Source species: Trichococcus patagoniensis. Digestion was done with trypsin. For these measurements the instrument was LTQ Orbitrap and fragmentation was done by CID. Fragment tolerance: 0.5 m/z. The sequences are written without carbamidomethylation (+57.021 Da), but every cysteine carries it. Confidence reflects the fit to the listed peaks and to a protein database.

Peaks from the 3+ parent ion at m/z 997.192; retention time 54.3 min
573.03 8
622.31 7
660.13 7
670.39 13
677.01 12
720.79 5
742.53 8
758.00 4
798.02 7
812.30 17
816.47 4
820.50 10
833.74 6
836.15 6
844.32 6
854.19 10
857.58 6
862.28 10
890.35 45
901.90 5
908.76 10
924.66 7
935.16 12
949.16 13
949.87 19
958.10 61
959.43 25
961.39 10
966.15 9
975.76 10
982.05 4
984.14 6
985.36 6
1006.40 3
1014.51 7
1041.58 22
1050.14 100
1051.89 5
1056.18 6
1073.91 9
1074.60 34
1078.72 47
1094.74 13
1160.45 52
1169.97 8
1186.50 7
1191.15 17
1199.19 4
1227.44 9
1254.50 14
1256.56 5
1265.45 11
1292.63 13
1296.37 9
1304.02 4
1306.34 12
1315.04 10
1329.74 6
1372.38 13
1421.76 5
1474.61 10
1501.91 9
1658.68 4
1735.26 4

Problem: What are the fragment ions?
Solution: 670.39 y6; 890.35 y8 +GY; 961.39 y9 +A; 1074.60 y10 +L; 1094.74 y21^2; 1292.63 y25^2; 862.28 y25^3; 908.76 b17^2; 958.10 b18^2 +V; 1078.72 b21^2 +LAG; 1160.45 b22^2 +Y; 1265.45 b24^2 +PL; 1315.04 b25^2 +V; 816.47 y7-NH3; 1421.76 y27-H2O^2; 1041.58 b20-H2O^2; 1306.34 b25-H2O^2; 1050.14 y20-H2O^2 or b20^2

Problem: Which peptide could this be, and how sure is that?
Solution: EYIPAVEAGLRDAMENGVLAGYPLVDVK
Probability correct: 0.99

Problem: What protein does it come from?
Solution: Elongation factor G (fusA, A0A2T5IP98), residues 536 to 563.